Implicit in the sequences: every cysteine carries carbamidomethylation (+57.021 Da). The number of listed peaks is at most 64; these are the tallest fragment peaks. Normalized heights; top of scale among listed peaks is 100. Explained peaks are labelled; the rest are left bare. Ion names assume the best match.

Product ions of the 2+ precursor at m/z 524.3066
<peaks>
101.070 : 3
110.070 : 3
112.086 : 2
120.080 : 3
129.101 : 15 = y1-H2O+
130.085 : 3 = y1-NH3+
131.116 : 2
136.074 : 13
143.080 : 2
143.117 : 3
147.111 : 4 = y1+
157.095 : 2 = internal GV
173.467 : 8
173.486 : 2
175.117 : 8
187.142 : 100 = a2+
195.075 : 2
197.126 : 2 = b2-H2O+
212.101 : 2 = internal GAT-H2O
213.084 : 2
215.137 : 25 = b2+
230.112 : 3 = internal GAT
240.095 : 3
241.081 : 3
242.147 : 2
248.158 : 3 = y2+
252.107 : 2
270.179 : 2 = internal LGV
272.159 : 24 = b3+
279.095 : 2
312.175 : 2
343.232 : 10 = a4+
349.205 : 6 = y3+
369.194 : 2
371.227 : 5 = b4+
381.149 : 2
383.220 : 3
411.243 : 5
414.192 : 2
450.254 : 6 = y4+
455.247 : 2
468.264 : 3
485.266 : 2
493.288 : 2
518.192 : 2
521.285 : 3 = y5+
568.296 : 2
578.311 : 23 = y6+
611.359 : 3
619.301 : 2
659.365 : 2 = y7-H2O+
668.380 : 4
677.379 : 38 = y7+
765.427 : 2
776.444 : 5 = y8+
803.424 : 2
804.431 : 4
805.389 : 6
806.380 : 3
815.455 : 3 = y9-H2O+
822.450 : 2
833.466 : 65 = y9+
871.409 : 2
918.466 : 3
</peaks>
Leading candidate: TLGVVGATTTK (confidence 0.99)
Modified residues: none; Molecular formula: C45H82N12O16; Monoisotopic mass: 1046.5972 Da; Precursor mass error: +1.4 ppm; Backbone bonds with an ion: 9 of 10; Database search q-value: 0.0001

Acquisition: Species: Labeo rohita. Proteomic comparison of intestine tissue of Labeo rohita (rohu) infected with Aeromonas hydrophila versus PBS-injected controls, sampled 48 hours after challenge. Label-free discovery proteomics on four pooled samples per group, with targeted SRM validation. The peptides result from digestion with trypsin. MS/MS on Orbitrap Fusion, fragmentation by HCD.